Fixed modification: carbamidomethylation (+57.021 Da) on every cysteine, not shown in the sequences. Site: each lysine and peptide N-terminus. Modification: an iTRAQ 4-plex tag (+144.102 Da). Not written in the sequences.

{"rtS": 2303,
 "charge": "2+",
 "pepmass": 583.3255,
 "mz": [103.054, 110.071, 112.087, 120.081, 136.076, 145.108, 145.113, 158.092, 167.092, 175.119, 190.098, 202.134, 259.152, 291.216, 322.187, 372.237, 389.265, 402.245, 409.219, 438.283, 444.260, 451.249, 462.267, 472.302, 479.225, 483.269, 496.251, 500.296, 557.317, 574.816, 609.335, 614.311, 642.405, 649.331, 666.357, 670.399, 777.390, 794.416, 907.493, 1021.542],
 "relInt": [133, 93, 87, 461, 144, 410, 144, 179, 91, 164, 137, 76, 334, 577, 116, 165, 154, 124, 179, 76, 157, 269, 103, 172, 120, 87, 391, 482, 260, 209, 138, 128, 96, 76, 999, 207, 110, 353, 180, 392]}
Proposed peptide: NLQGISSFR (prob. 99%)
Modified residues: only the fixed ones | Monoisotopic mass: 1164.6373 Da | Explained intensity: 68% | Backbone bonds with an ion: 8 of 8 | Source protein: Collagen alpha-2(VI) chain (COL6A2, P12110) | Protein positions: 121-129 | Taxon: Homo sapiens | Measured neutral mass: 1164.636 Da
Fragment assignments: imm. R-NH3 at 112.087 | imm. F at 120.081 | intact tag at 145.108 | y(1)-NH3 at 158.092 | y(1) at 175.119 | b(1) at 259.152 | y(2) at 322.187 | b(2) at 372.237 | y(3) at 409.219 | a(3) at 472.302 | y(4)-NH3 at 479.225 | b(3)-NH3 at 483.269 | y(4) at 496.251 | b(3) at 500.296 | b(4) at 557.317 | precursor-NH3^2 at 574.816 | y(5) at 609.335 | a(5) at 642.405 | y(6)-NH3 at 649.331 | y(6) at 666.357 | b(5) at 670.399 | y(7)-NH3 at 777.390 | y(7) at 794.416 | y(8) at 907.493

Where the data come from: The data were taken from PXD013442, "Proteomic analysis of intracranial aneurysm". The specimen is from Homo sapiens. The sample: material: brain vessel tissue; groups in itraq mix: control and three intracranial aneurysm subgroups (pooled). Enzyme: trypsin. These are HCD spectra acquired on LTQ Orbitrap.